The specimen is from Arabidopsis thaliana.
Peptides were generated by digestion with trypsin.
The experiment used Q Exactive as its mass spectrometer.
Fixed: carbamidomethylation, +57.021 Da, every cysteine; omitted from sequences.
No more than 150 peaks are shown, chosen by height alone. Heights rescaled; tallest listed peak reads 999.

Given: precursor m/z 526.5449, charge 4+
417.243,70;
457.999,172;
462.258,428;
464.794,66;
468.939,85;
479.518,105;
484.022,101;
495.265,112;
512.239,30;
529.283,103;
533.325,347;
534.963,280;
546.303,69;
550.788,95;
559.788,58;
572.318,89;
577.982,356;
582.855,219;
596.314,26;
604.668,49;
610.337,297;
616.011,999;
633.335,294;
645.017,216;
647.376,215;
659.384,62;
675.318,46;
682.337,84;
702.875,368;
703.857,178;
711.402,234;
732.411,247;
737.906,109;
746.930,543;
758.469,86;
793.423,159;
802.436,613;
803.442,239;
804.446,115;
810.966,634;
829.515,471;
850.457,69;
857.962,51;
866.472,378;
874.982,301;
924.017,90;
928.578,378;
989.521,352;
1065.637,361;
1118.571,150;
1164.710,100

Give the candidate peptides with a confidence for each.
VASPQQAQEVHVAVRGWLK 99%

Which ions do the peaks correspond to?
758.469 (y6) | 829.515 (y7) | 928.578 (y8) | 464.794 (y8^2+) | 1065.637 (y9) | 533.325 (y9^2+) | 1164.710 (y10) | 582.855 (y10^2+) | 647.376 (y11^2+) | 711.402 (y12^2+) | 746.930 (y13^2+) | 810.966 (y14^2+) | 874.982 (y15^2+) | 616.011 (y16^3+) | 462.258 (y16^4+) | 645.017 (y17^3+) | 484.022 (y17^4+) | 737.906 (y13-18^2+) | 802.436 (y14-17^2+) | 866.472 (y15-17^2+)
Likely co-fragmented peptide: AVSSLEWAVSEGKGR/3 at m/z 525.95, with 546.303 (y5) | 633.335 (y6) | 803.442 (y8) | 989.521 (y9) | 1118.571 (y10)